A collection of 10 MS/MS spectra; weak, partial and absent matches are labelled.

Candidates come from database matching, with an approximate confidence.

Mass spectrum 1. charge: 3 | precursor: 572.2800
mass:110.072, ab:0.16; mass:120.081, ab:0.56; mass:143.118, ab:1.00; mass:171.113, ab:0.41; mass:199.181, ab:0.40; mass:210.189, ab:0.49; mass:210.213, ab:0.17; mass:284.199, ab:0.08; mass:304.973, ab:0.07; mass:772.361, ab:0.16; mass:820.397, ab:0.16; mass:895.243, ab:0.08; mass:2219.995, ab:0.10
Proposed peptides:
  GIIMGELFQM(ox)YHMK via the M+1 peak (speculative)
  GIIMGELFQMYHM(ox)K via the M+1 peak (speculative)
  GIIM(ox)GELFQMYHMK via the M+1 peak (speculative)
Ion assignments, taking the likeliest candidate:
mz,ion
772.361,y12^2
171.113,b2 +GI
284.199,b3 +I
820.397,y13-NH3^2
143.118,a2
110.072,imm H
120.081,imm F

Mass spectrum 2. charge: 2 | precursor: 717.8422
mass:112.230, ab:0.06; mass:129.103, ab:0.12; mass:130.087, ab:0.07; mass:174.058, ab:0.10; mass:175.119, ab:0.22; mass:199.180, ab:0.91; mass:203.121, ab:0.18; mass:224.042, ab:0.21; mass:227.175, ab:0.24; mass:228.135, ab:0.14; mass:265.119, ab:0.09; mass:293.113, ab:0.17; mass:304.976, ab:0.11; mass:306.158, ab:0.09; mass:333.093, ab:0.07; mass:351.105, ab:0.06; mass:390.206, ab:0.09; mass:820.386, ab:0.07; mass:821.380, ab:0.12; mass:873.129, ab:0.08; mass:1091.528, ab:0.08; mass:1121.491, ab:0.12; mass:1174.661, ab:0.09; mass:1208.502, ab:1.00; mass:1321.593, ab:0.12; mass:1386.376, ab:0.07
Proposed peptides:
  ILSGDEEE(me)IEMR (speculative)
  ILSGDEEEIE(me)MR (speculative)
  ILSGDEE(me)EIEMR (speculative)
Ion assignments, taking the likeliest candidate:
mz,ion
175.119,y1 +R
306.158,y2 +M
820.386,y6
1208.502,y10
1321.593,y11 +L
227.175,b2 +IL
199.180,a2

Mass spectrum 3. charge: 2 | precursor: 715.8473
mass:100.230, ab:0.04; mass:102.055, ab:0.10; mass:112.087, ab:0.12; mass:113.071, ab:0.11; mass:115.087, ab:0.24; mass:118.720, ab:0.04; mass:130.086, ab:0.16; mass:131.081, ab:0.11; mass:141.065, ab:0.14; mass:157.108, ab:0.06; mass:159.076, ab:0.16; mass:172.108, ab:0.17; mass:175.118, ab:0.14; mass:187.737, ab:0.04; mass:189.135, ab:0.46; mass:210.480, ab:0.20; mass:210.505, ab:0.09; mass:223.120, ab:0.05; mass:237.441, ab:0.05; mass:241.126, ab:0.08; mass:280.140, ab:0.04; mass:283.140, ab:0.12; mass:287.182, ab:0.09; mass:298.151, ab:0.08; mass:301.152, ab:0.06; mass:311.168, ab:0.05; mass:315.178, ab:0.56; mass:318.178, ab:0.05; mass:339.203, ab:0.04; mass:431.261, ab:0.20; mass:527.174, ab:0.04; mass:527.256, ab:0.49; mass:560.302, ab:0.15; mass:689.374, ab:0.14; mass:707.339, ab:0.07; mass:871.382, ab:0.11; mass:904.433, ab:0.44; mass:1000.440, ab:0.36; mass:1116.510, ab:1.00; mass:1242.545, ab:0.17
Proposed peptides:
  GTRPDTNEEIER(me) (good)
Matched intensity: 75% | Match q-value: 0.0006
Ion assignments:
mz,ion
189.135,y1 +R(me)
318.178,y2 +E
431.261,y3 +I
560.302,y4 +E
904.433,y7 +TNE
1116.510,y9 +PD
159.076,b2 +GT
315.178,b3 +R
527.256,b5 +PD
871.382,b8 +TNE
1000.440,b9 +E
1242.545,b11 +IE
172.108,y1-NH3
301.152,y2-NH3
141.065,b2-H2O
298.151,b3-NH3
131.081,a2
287.182,a3
707.339,parent-NH3^2
102.055,imm E
112.087,imm R-NH3

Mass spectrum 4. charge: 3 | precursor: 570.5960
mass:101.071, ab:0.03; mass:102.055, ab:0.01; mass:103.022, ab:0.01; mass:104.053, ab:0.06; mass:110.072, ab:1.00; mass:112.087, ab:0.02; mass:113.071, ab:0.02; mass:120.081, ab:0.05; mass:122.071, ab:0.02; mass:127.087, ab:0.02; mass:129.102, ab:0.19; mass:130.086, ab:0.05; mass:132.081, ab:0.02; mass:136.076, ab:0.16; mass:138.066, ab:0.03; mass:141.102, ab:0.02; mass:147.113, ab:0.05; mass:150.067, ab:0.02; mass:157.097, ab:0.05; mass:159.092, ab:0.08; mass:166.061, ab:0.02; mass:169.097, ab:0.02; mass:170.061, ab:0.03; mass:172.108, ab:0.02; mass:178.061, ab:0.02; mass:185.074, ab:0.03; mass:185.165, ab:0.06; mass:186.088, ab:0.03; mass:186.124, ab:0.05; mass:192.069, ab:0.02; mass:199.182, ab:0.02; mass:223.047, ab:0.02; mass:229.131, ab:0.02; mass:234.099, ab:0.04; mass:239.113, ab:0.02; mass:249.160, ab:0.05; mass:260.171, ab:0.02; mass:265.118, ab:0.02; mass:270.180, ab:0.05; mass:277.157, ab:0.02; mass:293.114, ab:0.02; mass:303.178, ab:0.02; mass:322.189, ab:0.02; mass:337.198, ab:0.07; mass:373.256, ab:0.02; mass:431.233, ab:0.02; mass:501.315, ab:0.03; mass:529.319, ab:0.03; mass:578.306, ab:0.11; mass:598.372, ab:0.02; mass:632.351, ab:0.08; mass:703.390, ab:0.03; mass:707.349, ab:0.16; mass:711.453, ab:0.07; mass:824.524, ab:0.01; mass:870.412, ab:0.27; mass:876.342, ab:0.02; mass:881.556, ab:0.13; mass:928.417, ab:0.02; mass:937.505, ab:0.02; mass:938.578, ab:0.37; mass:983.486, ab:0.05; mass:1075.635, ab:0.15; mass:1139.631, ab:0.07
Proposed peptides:
  THGDYSTNMAMQLAR(me) (fair)
Ion assignments:
mz,ion
260.171,y2 +AR(me)
373.256,y3 +L
501.315,y4 +Q
632.351,y5 +M
703.390,y6 +A
239.113,b2 +TH
876.342,b8
172.108,y1-NH3
101.071,imm Q
104.053,imm M
110.072,imm H
136.076,imm Y

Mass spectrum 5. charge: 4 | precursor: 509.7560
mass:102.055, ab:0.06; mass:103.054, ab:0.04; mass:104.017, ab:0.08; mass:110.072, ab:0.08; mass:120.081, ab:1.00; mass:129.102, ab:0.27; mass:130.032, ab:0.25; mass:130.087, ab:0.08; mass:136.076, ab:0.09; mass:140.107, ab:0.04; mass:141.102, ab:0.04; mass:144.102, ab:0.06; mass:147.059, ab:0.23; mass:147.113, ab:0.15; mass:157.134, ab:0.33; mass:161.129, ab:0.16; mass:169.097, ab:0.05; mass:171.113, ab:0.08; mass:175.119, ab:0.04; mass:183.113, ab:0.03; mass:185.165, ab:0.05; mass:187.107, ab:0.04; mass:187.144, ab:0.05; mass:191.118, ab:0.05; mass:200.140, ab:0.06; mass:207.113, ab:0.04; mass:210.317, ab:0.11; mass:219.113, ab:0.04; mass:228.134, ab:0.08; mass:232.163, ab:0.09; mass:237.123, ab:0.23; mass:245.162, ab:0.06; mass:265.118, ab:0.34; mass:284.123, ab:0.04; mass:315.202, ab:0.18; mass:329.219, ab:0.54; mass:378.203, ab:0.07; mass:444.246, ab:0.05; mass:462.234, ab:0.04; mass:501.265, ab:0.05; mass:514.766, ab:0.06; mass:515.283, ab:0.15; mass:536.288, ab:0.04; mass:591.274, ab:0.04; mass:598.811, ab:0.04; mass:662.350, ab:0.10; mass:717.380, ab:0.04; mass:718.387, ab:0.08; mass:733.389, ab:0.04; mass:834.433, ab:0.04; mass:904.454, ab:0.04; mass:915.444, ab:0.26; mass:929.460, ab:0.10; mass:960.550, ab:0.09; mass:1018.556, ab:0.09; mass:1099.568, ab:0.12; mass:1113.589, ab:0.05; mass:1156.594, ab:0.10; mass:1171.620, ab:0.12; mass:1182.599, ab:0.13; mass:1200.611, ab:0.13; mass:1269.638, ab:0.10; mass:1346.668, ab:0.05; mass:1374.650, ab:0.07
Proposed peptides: no peptide assigned

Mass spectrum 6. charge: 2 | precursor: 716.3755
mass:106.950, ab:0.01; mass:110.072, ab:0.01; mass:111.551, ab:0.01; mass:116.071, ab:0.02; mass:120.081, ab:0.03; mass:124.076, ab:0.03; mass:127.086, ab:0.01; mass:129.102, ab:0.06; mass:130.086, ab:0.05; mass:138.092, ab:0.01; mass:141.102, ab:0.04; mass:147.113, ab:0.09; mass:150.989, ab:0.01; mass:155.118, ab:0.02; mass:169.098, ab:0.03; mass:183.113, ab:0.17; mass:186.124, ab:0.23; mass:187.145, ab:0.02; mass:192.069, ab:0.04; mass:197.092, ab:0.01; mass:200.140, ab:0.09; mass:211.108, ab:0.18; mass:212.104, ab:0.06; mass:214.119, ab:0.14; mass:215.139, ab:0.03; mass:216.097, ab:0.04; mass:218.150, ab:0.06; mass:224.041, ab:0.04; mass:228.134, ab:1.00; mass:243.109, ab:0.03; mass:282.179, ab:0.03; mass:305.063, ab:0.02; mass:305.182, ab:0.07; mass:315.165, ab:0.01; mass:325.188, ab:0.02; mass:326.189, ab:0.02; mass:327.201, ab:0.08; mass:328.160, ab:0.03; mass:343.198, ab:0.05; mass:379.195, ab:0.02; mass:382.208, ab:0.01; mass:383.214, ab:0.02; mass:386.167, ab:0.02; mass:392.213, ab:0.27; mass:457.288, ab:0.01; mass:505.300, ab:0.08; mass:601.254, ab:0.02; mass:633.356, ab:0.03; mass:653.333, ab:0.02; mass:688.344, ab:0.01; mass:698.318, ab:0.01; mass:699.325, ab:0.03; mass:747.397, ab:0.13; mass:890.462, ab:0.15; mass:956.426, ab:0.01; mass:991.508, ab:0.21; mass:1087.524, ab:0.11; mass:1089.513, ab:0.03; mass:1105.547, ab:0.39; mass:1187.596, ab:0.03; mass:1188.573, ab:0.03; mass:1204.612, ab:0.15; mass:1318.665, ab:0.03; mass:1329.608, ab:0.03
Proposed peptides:
  INVNTE(me)NQISSAK (good)
Matched intensity: 79% | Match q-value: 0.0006
Ion assignments:
mz,ion
147.113,y1 +K
218.150,y2 +A
305.182,y3 +S
392.213,y4 +S
505.300,y5 +I
633.356,y6 +Q
747.397,y7 +N
890.462,y8 +E(me)
991.508,y9 +T
1105.547,y10 +N
1204.612,y11 +V
1318.665,y12 +N
228.134,b2 +IN
327.201,b3 +V
129.102,y1-H2O
130.086,y1-NH3
1087.524,y10-H2O
1187.596,y11-NH3
211.108,b2-NH3
200.140,a2
186.124,int NV-CO
214.119,int NV
216.097,int NT
243.109,int NQ
315.165,int VNT
328.160,int NVN
386.167,int E(me)NQ

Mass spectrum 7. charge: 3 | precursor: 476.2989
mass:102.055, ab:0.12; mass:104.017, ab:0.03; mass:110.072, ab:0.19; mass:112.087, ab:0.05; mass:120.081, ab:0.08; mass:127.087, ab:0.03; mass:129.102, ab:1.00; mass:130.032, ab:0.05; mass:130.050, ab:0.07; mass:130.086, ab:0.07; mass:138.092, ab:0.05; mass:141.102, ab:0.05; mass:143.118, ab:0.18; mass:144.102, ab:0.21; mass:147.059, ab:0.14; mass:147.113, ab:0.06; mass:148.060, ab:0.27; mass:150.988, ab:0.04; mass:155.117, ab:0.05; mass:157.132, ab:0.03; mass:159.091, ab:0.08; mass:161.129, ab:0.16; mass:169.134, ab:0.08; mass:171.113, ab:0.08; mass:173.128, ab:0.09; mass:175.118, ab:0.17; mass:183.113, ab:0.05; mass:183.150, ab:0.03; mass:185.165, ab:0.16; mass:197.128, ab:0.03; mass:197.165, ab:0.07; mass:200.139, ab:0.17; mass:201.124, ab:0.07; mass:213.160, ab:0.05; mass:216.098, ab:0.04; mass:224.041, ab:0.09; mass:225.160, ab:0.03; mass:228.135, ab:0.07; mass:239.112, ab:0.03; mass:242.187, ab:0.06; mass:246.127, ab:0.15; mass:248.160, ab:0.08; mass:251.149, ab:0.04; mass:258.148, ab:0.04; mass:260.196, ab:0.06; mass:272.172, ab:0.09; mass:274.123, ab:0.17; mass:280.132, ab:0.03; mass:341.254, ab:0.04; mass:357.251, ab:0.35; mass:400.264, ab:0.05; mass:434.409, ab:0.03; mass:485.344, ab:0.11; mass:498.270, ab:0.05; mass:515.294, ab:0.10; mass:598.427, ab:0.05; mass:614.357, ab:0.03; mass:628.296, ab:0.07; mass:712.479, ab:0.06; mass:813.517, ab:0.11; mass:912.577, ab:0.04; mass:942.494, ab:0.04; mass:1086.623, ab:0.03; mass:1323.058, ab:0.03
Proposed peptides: not identified

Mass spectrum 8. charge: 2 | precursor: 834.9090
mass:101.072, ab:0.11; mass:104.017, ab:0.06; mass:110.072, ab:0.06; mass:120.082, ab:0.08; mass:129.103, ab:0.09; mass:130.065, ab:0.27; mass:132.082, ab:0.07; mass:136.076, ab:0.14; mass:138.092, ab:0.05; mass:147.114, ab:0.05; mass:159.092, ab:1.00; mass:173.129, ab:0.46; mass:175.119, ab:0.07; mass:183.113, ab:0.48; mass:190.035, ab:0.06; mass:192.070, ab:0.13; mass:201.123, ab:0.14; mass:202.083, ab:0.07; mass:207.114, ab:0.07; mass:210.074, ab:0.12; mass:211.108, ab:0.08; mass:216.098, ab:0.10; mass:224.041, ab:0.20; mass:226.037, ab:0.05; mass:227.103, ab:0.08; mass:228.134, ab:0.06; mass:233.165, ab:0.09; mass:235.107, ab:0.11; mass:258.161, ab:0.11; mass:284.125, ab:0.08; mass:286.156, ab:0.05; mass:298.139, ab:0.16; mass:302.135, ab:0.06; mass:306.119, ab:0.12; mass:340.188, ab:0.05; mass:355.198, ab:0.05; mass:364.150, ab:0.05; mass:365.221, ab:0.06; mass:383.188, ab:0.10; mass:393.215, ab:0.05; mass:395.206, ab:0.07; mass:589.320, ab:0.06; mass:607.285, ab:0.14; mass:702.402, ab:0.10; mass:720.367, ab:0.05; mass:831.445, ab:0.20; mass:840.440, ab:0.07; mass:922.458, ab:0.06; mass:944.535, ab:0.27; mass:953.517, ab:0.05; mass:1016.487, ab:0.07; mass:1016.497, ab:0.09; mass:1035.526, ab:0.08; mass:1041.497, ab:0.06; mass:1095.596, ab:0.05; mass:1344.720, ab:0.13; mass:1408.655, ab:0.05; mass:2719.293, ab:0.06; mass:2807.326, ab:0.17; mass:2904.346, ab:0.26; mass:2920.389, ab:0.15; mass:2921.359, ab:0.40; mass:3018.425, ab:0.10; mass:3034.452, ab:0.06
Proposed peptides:
  FIDEEITTLPN(deam)GYR (good)
Matched intensity: 9% | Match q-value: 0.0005
Ion assignments:
mz,ion
175.119,y1 +R
395.206,y3 +GY
607.285,y5 +PN(deam)
720.367,y6 +L
922.458,y8 +TT
1408.655,y12
233.165,a2
120.082,imm F
136.076,imm Y

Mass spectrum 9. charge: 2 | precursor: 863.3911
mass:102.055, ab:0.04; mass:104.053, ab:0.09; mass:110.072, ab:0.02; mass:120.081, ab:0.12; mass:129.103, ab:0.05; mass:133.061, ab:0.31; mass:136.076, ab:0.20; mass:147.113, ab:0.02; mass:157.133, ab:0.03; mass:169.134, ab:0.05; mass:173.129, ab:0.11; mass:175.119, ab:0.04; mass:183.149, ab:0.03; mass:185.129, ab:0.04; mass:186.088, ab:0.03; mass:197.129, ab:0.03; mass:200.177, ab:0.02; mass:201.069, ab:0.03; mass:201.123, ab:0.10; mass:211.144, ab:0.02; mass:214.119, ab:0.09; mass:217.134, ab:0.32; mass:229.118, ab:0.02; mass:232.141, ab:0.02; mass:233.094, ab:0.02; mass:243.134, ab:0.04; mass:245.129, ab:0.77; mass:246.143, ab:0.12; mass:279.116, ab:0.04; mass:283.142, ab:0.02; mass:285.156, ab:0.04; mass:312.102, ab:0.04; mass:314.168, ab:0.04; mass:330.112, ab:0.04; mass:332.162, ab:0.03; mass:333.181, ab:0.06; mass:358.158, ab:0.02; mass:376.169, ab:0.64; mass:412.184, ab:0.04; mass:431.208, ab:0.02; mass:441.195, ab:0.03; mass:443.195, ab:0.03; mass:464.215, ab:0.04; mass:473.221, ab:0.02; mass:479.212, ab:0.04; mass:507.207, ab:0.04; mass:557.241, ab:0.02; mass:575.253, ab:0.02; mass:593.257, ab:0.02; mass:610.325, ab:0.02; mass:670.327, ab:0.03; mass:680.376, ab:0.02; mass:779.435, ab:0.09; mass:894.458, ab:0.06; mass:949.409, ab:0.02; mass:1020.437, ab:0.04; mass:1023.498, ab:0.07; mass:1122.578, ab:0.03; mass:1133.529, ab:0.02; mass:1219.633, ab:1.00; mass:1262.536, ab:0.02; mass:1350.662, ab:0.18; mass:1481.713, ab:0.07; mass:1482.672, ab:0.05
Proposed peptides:
  GGVYSEGPMAALEMSLN (firm)
Matched intensity: 19% | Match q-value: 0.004
Ion assignments:
mz,ion
133.061,y1 +N
246.143,y2 +L
333.181,y3 +S
214.119,b3 +GGV
464.215,b5 +YS
593.257,b6 +E
949.409,b10
1020.437,b11 +A
1133.529,b12 +L
229.118,y2-NH3
102.055,imm E
104.053,imm M
136.076,imm Y

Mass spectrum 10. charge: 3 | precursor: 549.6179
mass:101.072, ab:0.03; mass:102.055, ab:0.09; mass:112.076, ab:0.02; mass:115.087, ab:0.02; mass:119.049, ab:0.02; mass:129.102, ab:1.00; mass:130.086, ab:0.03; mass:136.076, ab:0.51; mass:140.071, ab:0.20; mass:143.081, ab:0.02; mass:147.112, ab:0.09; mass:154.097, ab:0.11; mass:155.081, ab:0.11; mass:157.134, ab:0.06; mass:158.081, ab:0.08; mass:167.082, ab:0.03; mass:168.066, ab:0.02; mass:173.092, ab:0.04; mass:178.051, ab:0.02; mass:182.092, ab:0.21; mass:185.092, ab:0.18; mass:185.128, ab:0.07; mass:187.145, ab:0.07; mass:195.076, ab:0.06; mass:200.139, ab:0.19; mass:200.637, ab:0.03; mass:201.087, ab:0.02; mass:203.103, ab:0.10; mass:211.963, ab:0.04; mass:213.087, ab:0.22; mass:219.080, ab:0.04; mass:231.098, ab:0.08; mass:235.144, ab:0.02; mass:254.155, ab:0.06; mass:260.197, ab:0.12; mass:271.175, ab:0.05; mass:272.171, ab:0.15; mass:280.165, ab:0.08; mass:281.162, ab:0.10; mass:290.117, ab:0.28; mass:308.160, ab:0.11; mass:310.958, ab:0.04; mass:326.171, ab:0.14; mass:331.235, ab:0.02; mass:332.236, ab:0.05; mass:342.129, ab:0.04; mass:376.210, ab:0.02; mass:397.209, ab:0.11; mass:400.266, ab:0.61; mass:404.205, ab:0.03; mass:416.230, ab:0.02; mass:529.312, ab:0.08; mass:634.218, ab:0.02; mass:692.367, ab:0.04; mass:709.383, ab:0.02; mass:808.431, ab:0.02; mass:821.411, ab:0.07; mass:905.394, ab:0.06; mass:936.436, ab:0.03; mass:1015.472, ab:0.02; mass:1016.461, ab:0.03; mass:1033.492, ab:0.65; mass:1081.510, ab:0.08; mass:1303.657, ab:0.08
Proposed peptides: unknown

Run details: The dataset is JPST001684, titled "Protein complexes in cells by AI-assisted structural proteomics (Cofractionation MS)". Species: Bacillus subtilis subsp. subtilis str. 168. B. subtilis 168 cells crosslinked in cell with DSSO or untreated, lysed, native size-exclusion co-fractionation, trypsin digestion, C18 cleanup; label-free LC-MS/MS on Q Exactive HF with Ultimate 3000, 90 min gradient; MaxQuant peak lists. Enzyme: trypsin.